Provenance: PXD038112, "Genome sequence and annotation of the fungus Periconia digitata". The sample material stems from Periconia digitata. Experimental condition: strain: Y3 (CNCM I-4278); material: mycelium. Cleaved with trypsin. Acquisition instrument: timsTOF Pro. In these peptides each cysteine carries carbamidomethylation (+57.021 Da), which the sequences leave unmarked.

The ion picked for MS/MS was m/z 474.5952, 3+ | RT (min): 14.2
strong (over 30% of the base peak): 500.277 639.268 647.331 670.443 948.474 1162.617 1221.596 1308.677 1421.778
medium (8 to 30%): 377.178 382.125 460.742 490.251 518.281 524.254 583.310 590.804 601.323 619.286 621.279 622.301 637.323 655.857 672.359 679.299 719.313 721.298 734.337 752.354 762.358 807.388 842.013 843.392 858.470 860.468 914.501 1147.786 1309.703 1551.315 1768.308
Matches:
1. LKEHEDPVLTIK (confidence 0.90)
PTMs: none | Precursor mass error: -20.2 ppm | Matched intensity: 25% | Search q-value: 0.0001 | Protein: Uncharacterized protein (PDIGIT_LOCUS9452, A0A9W4UIK0) | Species: Periconia digitata | Precursor neutral mass: 1420.764 Da | Stretches of unproven order: L1-K2, E3-H4, P7-V8, L9-T10, I11-K12
Peak annotations: {"y10++": 590.804, "b5": 637.323, "y6": 670.443, "b6-H2O": 734.337, "b6": 752.354, "y8": 914.501, "b8": 948.474, "b10": 1162.617}